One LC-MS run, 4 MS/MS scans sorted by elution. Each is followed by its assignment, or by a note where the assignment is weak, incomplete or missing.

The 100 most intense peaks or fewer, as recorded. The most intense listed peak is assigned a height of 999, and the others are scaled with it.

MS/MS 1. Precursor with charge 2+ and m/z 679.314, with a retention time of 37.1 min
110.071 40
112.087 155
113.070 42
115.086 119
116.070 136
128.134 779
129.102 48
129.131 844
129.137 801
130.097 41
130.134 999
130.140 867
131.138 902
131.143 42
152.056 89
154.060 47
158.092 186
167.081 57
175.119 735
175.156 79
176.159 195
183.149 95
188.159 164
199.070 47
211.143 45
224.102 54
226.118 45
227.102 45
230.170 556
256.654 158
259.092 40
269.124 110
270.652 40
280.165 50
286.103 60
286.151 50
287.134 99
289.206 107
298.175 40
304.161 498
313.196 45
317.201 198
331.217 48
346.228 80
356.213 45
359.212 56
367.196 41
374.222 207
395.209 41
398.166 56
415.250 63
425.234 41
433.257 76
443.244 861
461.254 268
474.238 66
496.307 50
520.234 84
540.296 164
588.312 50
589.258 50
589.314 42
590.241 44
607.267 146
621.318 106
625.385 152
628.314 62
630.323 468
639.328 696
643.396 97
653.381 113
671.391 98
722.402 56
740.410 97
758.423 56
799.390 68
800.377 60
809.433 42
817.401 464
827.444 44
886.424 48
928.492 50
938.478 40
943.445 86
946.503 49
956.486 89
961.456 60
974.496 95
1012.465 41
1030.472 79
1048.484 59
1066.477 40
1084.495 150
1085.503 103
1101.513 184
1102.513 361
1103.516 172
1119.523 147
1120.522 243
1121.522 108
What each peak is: imm. R-NH3 = 112.087, reporter = 128.134, reporter = 129.131, reporter = 129.137, reporter = 130.134, reporter = 130.140, reporter = 131.138, reporter = 131.143, y1-NH3 = 158.092, y1 = 175.119, internal PI-CO = 183.149, internal PI = 211.143, tag ion = 230.170, internal EE = 259.092, internal PIS-H2O = 280.165, y2-H2O = 286.151, y2-NH3 = 287.134, a1 = 289.206, internal PIS = 298.175, y2 = 304.161, b1 = 317.201, a2 = 346.228, b2-H2O = 356.213, b2 = 374.222, b3-H3PO4 = 443.244, y4 = 520.234, b4-H3PO4 = 540.296, y5-H2O = 589.258, y5-NH3 = 590.241, y5 = 607.267, parent-H3PO4^2 = 630.323, b5-H3PO4 = 653.381, b6-H3PO4 = 740.410, y7-H2O = 799.390, y7-NH3 = 800.377, y7 = 817.401, b7-H3PO4 = 827.444, y8-H3PO4 = 886.424, y9-H3PO4 = 943.445, b8-H3PO4 = 956.486
Best candidate: (+229.16)-SGS(+79.97)PISSEER - almost certain
Formula: C49[13C]4H90N14[15N]O24P
Backbone bonds with an ion: 7 of 9
Source protein: DNA-directed RNA polymerase II subunit GRINL1A (POLR2M, P0CAP2)

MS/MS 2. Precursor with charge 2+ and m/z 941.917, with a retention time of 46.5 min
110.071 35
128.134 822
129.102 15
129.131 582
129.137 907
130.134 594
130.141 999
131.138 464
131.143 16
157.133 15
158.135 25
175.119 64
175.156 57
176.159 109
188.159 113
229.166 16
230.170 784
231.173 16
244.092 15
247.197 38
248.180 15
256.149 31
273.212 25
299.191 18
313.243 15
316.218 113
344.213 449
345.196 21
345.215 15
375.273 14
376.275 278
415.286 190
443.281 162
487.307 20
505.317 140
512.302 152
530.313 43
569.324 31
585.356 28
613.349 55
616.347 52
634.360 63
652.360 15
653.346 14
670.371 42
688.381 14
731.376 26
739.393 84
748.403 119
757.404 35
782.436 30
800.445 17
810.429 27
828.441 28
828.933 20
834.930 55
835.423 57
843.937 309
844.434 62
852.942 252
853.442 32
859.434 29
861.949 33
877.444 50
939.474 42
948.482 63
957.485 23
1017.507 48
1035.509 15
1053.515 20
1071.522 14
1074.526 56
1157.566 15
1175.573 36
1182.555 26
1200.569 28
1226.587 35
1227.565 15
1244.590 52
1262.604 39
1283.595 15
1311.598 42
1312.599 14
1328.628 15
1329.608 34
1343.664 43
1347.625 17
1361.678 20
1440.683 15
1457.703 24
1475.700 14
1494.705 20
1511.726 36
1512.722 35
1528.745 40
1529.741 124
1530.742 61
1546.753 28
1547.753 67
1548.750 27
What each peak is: reporter = 128.134, reporter = 129.131, reporter = 129.137, reporter = 130.134, reporter = 130.141, reporter = 131.138, reporter = 131.143, tag ion = 230.170, tag ion M+1 = 231.173, a1 = 316.218, b1 = 344.213, b1 M+1 = 345.215, y1 = 376.275, a2 = 415.286, b2 = 443.281, y2-H2O = 487.307, y2 = 505.317, b3-H3PO4 = 512.302, b4-H3PO4 = 613.349, y3-H2O = 616.347, y3 = 634.360, b5-H3PO4 = 670.371, y4-NH3 = 731.376, y4 = 748.403, y5-H2O = 859.434, y5 = 877.444, y6 = 948.482, y7-H3PO4 = 1017.507, y8-H3PO4 = 1074.526, y9-H3PO4 = 1175.573
Best candidate: (+229.16)-NVS(+79.97)TGS(+79.97)AENEEK(+229.16) - more likely than not; or (+229.16)-NVST(+79.97)GS(+79.97)AENEEK(+229.16) - less likely
Source protein: C-Jun-amino-terminal kinase-interacting protein 4 (SPAG9, O60271)

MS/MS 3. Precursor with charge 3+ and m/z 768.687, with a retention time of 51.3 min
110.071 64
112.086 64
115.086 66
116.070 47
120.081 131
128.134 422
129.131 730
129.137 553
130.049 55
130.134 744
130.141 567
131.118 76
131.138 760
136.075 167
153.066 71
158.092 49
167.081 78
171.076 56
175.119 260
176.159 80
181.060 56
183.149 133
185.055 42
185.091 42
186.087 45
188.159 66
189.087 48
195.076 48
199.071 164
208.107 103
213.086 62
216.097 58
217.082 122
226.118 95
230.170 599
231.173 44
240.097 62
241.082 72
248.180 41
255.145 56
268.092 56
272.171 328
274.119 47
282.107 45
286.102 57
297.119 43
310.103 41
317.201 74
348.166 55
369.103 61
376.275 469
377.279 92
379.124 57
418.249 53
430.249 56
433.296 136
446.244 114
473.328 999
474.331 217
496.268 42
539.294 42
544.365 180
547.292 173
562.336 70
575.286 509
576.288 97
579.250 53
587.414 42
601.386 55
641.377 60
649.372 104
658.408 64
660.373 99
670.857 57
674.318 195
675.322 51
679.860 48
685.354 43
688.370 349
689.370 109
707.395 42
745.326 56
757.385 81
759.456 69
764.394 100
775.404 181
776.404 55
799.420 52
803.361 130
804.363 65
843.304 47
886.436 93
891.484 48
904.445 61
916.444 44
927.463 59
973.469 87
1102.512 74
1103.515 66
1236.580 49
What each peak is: reporter = 128.134, reporter = 129.131, reporter = 129.137, reporter = 130.134, reporter = 130.141, reporter = 131.138, tag ion = 230.170, tag ion M+1 = 231.173, b1 = 317.201, y1 = 376.275, y1 M+1 = 377.279, a2 = 418.249, b2 = 446.244, y2 = 473.328, y2 M+1 = 474.331, y3 = 544.365, a3 = 547.292, b3 = 575.286, b3 M+1 = 576.288, y4-NH3 = 641.377, y4 = 658.408, a4 = 660.373, b4 = 688.370, b4 M+1 = 689.370, b5-H2O = 757.385, y5 = 759.456, b5 = 775.404, b5 M+1 = 776.404, b6-H2O = 886.436, b6 = 904.445, b7-H3PO4 = 973.469, b8-H3PO4 = 1102.512, b8-H3PO4 M+1 = 1103.515
Best candidate: (+229.16)-SEEISES(+79.97)ESEETNAPK(+229.16) - more likely than not; or (+229.16)-SEEISESES(+79.97)EETNAPK(+229.16) - less likely
Source protein: Atrophin-1 (ATN1, P54259)

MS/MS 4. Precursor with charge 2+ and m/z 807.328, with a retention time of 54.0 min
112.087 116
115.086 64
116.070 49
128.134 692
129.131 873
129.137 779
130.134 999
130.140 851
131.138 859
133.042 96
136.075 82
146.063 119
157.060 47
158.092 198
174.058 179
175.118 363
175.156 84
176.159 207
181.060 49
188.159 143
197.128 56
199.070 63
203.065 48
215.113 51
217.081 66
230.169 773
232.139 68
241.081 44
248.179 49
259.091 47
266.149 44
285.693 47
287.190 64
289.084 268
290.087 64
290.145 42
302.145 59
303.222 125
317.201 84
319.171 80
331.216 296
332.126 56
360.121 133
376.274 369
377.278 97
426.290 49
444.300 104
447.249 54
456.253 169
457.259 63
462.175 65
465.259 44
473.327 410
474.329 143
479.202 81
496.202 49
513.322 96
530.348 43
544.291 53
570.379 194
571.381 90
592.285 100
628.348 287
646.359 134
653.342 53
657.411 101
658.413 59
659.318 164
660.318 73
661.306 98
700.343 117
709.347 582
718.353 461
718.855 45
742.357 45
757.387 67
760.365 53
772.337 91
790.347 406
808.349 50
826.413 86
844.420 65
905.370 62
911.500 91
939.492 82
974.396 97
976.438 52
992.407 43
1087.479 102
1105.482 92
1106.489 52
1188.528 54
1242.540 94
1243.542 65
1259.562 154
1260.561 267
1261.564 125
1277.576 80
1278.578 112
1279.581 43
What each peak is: imm. R-NH3 = 112.087, reporter = 128.134, reporter = 129.131, reporter = 129.137, reporter = 130.134, reporter = 130.140, reporter = 131.138, imm. C(cam) = 133.042, y1-NH3 = 158.092, y1 = 175.118, y2-NH3 = 215.113, tag ion = 230.169, y2 = 232.139, y3-NH3 = 302.145, a1 = 303.222, y3 = 319.171, b1 = 331.216, b2-H2O = 426.290, b2 = 444.300, y4-NH3 = 462.175, y4 = 479.202, b3-H3PO4 = 513.322, y5 = 592.285, b4-H3PO4 = 628.348, y6-H3PO4 = 661.306, b5-H3PO4 = 757.387, y7-H3PO4 = 790.347, y8-H3PO4 = 905.370
Best candidate: (+229.16)-TLS(+79.97)DES(+79.97)LC(+57.02)SGR - highly likely
Formula: C55[13C]4H103N16[15N]O29P2S
Backbone bonds with an ion: 7 of 10
Source protein: Signal-induced proliferation-associated 1-like protein 3 (SIPA1L3, O60292)

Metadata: Source organism: Homo sapiens. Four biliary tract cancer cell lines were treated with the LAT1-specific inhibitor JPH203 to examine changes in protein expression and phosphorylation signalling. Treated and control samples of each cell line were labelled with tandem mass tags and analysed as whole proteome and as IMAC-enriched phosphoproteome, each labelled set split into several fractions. Experimental condition: strain: KKU-100; material: biliary tract cancer cells; extract: IMAC phosphopeptide enrichment. Digest: trypsin. Tandem mass spectra were obtained on Q Exactive.